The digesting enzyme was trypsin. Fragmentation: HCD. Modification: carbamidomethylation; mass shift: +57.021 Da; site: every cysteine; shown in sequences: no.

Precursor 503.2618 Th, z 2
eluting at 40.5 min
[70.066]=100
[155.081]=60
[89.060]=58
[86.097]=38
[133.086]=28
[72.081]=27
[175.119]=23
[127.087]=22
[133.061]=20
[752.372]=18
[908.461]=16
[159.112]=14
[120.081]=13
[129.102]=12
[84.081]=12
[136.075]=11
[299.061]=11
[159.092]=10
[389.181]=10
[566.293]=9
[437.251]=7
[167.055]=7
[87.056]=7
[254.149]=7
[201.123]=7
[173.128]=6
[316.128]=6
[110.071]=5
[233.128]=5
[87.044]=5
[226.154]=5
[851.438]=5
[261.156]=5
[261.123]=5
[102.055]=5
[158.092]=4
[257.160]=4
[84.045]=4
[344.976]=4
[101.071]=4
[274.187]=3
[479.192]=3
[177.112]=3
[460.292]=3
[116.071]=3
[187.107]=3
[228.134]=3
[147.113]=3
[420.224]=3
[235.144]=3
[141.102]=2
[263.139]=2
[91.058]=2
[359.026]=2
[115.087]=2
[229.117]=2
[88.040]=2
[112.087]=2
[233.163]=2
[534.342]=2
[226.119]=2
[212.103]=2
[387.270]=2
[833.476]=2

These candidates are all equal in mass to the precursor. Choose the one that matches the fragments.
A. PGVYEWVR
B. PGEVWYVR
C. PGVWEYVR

Pick C, PGVWEYVR. Matching b and y ions: 7 for A, 6 for B and 9 for C.

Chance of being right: 0.99
Peak annotations: 175.119 (y1), 274.187 (y2), 437.251 (y3), 566.293 (y4), 752.372 (y5), 851.438 (y6), 908.461 (y7), 155.081 (b2), 254.149 (b3), 158.092 (y1-NH3), 257.160 (y2-NH3), 420.224 (y3-NH3), 127.087 (a2), 226.154 (a3), 235.144 (int YV-CO), 263.139 (int YV), 316.128 (int WE), 479.192 (int WEY), 70.066 (imm. P), 72.081 (imm. V), 84.045 (imm. E-H2O), 102.055 (imm. E), 112.087 (imm. R-NH3), 136.075 (imm. Y), 159.092 (imm. W)